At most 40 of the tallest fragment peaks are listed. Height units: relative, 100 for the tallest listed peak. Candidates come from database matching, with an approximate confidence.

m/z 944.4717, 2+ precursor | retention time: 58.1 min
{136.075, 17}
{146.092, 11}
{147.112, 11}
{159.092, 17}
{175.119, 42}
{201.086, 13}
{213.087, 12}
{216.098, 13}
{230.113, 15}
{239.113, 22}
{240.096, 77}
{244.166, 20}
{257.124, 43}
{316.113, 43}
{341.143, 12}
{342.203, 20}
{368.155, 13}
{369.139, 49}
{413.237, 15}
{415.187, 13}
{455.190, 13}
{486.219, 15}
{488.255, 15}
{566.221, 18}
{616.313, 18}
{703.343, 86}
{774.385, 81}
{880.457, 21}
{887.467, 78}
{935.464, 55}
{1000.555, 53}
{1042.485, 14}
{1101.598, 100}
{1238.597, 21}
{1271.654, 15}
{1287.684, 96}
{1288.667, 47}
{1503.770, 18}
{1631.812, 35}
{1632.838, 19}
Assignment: QQESQWTLLASQQANR (99%)
Modifications: none; Monoisotopic mass: 1886.9235 Da; Precursor mass error: +2.8 ppm; Explained intensity: 70%; Backbone bonds with an ion: 10 of 15; From protein: Uncharacterized protein (PANT1444_LOCUS14290, A0A7S0EXP5); Protein positions: 26-41; Organism: Phaeocystis antarctica; Stretches of unproven order: E3-Q5, Q13-N15
Fragment annotation:
- 175.119: y1
- 488.255: y4
- 616.313: y5
- 703.343: y6
- 774.385: y7
- 887.467: y8
- 1000.555: y9
- 1101.598: y10
- 1287.684: y11
- 1631.812: y14
- 257.124: b2
- 239.113: b2-18
- 240.096: b2-17
- 368.155: b3-18
- 369.139: b3-17
- 455.190: b4-18
- 935.464: precursor-18^2+
- 216.098: internal SQ
- 159.092: imm. W

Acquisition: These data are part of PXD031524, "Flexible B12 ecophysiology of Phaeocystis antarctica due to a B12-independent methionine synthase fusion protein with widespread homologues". Source species: Phaeocystis antarctica. The sample was digested using trypsin. What were the spectra measured on? Q Exactive.